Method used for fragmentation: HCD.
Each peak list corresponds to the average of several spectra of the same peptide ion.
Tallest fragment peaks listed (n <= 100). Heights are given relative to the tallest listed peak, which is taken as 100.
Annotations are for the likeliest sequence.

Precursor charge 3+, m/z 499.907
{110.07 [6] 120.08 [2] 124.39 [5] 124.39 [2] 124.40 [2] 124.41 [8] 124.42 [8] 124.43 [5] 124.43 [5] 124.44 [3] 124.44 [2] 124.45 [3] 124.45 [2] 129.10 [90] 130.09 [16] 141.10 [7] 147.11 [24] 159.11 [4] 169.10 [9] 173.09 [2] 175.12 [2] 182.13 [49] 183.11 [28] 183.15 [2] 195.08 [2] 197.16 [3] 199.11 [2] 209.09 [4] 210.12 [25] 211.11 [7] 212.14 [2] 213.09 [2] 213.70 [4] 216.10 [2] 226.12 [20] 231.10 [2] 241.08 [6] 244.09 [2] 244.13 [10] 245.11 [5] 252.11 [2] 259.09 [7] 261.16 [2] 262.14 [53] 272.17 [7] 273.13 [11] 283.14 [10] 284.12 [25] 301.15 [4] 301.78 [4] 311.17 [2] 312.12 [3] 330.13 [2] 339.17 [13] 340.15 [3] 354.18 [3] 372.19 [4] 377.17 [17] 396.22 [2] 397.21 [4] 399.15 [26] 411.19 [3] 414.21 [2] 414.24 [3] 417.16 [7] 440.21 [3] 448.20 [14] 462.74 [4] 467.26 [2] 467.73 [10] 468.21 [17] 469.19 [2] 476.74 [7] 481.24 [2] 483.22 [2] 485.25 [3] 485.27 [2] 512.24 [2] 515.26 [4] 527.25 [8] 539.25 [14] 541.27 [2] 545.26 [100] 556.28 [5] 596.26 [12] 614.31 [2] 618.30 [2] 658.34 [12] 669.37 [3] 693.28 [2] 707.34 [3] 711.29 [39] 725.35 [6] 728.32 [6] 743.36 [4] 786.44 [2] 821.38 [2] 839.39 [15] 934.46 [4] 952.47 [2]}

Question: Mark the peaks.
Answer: 147.11 y1 +K | 262.14 y2 +D | 377.17 y3 +D | 448.20 y4 +A | 545.26 y5 +P | 273.13 y5^2 | 658.34 y6 +L | 786.44 y7 +K | 515.26 y10^2 +AGD | 211.11 b2 +Q[Gln->pyro-Glu]V | 340.15 b3 +E | 469.19 b4 +E | 129.10 y1-H2O | 130.09 y1-NH3 | 244.13 y2-H2O | 245.11 y2-NH3 | 527.25 y5-H2O | 183.11 a2 | 244.09 internal-AGD | 284.12 internal-PAD | 301.15 internal-GDK | 312.12 internal-EEA-H2O | 330.13 internal-EEA | 372.19 internal-AGDK | 397.21 internal-LPAD | 399.15 internal-PADD | 414.24 internal-GDKL

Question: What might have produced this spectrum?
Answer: Q[Gln->pyro-Glu]VEEAGDKLPADDK
ID confidence: confident, 99%

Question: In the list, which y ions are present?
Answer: y1, y2, y3, y4, y5, y6, y7 and y10.

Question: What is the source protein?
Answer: Chaperone protein DnaK (dnaK, P0A6Y8), residues 549 to 562.

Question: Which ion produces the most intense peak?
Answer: What appears at m/z 545.26 is y5, namely the last 5 residues (PADDK), charge 1+.